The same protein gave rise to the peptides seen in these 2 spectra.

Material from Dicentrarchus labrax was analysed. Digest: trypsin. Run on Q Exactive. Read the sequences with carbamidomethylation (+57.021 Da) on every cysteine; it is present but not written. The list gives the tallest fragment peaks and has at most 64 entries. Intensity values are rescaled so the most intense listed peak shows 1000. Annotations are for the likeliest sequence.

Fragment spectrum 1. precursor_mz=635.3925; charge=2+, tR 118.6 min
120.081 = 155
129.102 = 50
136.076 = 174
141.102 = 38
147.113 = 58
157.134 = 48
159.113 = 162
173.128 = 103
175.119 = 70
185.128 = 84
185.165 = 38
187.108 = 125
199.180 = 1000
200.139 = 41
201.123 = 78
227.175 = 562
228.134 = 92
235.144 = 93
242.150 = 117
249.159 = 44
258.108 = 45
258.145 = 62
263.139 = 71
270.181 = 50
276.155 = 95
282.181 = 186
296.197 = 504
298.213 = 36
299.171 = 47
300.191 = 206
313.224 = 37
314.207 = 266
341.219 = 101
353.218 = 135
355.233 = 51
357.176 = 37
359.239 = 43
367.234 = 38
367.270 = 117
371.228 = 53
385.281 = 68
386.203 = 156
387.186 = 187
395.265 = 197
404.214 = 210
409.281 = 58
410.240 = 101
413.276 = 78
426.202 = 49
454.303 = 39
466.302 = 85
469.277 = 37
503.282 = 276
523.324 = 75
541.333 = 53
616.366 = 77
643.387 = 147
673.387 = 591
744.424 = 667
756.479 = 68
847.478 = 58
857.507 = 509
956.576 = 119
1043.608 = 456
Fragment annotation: y1 +K at 147.113, y2 +E at 276.155, y3 +Q at 404.214, y4 +V at 503.282, y5 +L at 616.366, y6 +G at 673.387, y7 +A at 744.424, y8 +L at 857.507, y9 +V at 956.576, y10 +S at 1043.608, b2 +LL at 227.175, b3 +S at 314.207, b4 +V at 413.276, y1-H2O at 129.102, y2-H2O at 258.145, y3-H2O at 386.203, y3-NH3 at 387.186, b3-H2O at 296.197, b4-H2O at 395.265, a2 at 199.180, a4 at 385.281, internal LA-CO at 157.134, internal SV-CO at 159.113, internal LS-CO at 173.128, internal LA at 185.128, internal SV at 187.108, internal VQ-CO at 200.139, internal LS at 201.123, internal VQ at 228.134, internal LAG at 242.150, internal QE at 258.108, internal GLV at 270.181, internal LSV-H2O at 282.181, internal LSV at 300.191, internal LVQ at 341.219, internal LAGL at 355.233, internal VQE at 357.176, internal SVLA at 371.228
Candidates:
#1 LLSVLAGLVQEK (prob. 99%)
Likely interfering peptide: YVYITGCDSGFGNLLAR (3+), giving y1 at 175.119, b2 at 263.139, y3 at 359.239, b3 at 426.202, y6 at 643.387, y8 at 847.478

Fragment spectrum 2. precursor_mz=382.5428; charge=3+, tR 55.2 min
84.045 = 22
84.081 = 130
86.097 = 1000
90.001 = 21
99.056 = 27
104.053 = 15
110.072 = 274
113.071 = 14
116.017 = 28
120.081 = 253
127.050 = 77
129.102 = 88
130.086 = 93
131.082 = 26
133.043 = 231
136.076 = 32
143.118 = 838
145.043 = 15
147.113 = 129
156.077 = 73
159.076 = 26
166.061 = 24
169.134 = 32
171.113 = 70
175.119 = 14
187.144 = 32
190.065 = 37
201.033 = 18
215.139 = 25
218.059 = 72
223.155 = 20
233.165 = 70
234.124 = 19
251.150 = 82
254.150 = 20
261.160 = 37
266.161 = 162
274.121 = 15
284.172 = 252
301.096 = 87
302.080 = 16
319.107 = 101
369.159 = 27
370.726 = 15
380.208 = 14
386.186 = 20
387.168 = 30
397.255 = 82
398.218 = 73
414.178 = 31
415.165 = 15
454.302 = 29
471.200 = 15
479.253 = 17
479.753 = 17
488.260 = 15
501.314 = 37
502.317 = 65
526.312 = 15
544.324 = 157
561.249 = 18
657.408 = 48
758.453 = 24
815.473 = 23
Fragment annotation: y1 +K at 147.113, y2 +H at 284.172, y3 +I at 397.255, y4 +F at 544.324, y5 +I at 657.408, y6 +T at 758.453, y7 +G at 815.473, y8++ +C at 488.260, b2 +GL at 171.113, y1-H2O at 129.102, y1-NH3 at 130.086, y2-H2O at 266.161, y4-H2O at 526.312, y6-H2O++ at 370.726, y8-H2O++ at 479.253, b5-H2O at 471.200, a2 at 143.118, internal GT-CO at 131.082, internal GT at 159.076, internal TI-CO at 187.144, internal CG-CO at 190.065, internal TI at 215.139, internal CG at 218.059, internal IH-CO at 223.155, internal IF-CO at 233.165, internal IH at 251.150, internal IF at 261.160, internal LC at 274.121, internal CGT-H2O at 301.096, internal CGT at 319.107, internal FIH at 398.218, imm K-NH3 at 84.081, imm L/I at 86.097, imm H at 110.072, imm F at 120.081, imm C(cam) at 133.043, y8-H2O++ iso1 at 479.753
Candidates:
#1 GLCGTIFIHK (prob. 99%)

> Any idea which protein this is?
Triokinase/FMN cyclase (tkfc, A0A8P4K830).

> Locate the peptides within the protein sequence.
GLCGTIFIHK (154-163), LLSVLAGLVQEK (432-443).

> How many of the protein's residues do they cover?
22 of 580 amino acid residues (4%).